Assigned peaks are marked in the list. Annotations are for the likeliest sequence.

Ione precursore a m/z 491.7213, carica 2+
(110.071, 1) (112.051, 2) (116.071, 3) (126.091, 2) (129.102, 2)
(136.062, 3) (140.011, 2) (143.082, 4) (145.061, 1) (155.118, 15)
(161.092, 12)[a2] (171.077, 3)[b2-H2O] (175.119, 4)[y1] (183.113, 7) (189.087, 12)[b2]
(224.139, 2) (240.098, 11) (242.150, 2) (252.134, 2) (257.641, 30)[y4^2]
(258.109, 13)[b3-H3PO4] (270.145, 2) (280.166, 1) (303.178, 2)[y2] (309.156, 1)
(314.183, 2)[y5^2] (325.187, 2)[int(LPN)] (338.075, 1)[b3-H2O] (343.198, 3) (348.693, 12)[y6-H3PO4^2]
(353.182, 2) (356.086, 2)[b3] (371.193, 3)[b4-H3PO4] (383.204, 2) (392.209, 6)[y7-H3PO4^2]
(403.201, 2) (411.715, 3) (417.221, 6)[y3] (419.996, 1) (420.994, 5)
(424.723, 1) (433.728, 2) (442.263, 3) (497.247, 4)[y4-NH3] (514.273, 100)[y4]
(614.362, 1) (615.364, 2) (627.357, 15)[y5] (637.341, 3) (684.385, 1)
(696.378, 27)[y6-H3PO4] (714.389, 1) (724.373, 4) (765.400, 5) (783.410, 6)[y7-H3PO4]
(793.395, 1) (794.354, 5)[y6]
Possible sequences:
1. TSS(+79.97)LPNQR, very strong, 99%
Chemical formula: C36H64N13O17P
Theoretical neutral mass: 981.4281 Da
Share of listed intensity explained: 72%
Bonds covered: 6 of 7
Precursor neutral mass: 981.428 Da

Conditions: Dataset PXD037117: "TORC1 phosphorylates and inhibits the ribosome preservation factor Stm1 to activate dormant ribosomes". The study covers Saccharomyces cerevisiae and Homo sapiens. Recorded for this sample: extract: phosphopeptides (Fe(III)-IMAC enrichment). Instrument = Orbitrap Fusion Lumos.